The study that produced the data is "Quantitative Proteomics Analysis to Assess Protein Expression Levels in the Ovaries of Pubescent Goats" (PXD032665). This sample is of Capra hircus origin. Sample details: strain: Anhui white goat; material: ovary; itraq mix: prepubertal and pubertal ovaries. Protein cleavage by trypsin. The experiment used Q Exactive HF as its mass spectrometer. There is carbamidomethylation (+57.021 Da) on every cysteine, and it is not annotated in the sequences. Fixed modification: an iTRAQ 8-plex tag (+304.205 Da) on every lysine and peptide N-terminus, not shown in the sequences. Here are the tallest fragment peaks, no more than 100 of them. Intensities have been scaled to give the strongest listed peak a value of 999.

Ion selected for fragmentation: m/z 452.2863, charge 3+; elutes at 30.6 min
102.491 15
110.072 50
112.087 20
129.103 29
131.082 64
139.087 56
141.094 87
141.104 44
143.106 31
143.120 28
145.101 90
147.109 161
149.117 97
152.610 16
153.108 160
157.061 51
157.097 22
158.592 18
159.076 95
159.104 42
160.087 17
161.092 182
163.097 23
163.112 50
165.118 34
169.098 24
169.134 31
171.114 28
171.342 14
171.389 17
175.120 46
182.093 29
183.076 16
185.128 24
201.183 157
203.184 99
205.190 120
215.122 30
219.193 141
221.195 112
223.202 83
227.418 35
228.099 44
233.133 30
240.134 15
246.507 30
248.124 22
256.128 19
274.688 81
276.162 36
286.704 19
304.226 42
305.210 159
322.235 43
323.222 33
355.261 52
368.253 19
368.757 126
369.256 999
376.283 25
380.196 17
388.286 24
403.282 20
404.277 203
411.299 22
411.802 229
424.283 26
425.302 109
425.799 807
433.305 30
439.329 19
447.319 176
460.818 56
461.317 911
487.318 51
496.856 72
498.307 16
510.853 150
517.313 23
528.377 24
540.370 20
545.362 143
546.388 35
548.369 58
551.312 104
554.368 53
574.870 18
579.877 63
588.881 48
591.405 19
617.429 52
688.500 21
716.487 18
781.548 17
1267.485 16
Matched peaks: 161.09 -> y2 +AA, 248.12 -> y3 +S, 369.26 -> b1^2 +K, 425.80 -> b2^2 +L, 461.32 -> b3^2 +A, 510.85 -> b4^2 +V, 554.37 -> b5^2 +S, 545.36 -> b5-18^2, 588.88 -> b6-18^2, 131.08 -> int SA-28, 159.08 -> int SA, 171.11 -> int AV, 185.13 -> int LA, 305.21 -> intact tag
Potential peptides:
  KLAVSSAA (confidence 0.95)
Modifications: only the fixed ones
Molecular formula: C46[13C]14H107N15[15N]2O17
Theoretical neutral mass: 1353.8441 Da
Precursor error: -5.2 ppm
Bond coverage: 6 of 7
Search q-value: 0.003